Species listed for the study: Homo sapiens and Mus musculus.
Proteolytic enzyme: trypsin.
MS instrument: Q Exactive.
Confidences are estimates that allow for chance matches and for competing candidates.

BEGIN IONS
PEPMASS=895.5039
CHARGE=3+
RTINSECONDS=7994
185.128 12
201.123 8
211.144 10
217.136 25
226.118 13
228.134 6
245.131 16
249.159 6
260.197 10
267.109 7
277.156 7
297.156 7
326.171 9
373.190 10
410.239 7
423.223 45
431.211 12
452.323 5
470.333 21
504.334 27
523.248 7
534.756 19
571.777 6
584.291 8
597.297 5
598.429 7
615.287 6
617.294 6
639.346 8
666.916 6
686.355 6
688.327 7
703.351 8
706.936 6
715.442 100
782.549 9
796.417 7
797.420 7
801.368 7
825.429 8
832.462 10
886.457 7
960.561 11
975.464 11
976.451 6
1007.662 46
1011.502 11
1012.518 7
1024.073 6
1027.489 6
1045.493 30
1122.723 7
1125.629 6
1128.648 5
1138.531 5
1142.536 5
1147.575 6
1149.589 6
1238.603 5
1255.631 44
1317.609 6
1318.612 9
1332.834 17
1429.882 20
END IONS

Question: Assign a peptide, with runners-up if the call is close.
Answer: MIWWANKDPLPPLDPQAIKPILK
How sure: 99%
Next best: none found

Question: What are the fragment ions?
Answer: 260.197 is y2, 470.333 is y4, 598.429 is y5, 782.549 is y7, 1007.662 is y9, 504.334 is y9 2+, 1332.834 is y12, 666.916 is y12 2+, 1429.882 is y13, 715.442 is y13 2+, 245.131 is b2, 431.211 is b3, 617.294 is b4, 688.327 is b5, 1045.493 is b8, 523.248 is b8 2+, 1142.536 is b9, 571.777 is b9 2+, 1255.631 is b10, 452.323 is y4-H2O, 706.936 is y13-NH3 2+, 1027.489 is b8-H2O, 1238.603 is b10-NH3, 217.136 is a2, 185.128 is AI internal, 211.144 is PL internal, 226.118 is PQ internal, 297.156 is PQA internal, 326.171 is DPL internal, 410.239 is PQAI internal, 423.223 is DPLP internal

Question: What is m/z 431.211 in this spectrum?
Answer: Ion b3 is the peak at m/z 431.211: the first 3 residues (MIW), charge 1+.

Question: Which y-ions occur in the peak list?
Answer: y2, y4, y5, y7, y9, y12 and y13.

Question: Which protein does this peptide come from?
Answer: Stalled ribosome sensor GCN1 (GCN1, Q92616, Homo sapiens), residues 2573 to 2595.

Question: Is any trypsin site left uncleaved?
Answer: The count is 1, after K7.